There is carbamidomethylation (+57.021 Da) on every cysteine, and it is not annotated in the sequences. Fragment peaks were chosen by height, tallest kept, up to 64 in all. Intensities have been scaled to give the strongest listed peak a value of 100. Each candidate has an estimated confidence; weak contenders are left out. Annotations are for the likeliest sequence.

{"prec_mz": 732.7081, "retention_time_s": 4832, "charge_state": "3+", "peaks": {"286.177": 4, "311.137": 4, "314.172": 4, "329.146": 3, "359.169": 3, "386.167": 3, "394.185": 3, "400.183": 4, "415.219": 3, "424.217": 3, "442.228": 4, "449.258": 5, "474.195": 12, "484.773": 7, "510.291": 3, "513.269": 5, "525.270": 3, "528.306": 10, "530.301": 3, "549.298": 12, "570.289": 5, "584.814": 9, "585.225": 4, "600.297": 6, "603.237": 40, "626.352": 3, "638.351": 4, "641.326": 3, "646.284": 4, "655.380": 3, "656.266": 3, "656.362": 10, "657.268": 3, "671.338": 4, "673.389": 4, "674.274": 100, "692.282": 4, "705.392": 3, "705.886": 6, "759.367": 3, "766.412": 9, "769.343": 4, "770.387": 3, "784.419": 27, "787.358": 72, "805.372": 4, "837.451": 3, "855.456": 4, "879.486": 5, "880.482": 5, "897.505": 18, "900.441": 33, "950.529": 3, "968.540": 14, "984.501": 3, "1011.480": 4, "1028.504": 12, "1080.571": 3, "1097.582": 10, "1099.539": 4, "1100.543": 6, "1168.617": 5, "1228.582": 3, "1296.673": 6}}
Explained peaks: no ion series assigned
Candidates, best first: no confident match

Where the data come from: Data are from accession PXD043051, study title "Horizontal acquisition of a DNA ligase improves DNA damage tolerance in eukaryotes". The sample was taken from Adineta vaga. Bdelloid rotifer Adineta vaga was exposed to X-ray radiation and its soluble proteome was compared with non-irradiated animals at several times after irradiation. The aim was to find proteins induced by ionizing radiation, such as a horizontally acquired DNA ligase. Recorded for this sample: material: whole animal soluble protein extract. Peptides were generated by digestion with trypsin. MS/MS acquired on timsTOF Pro.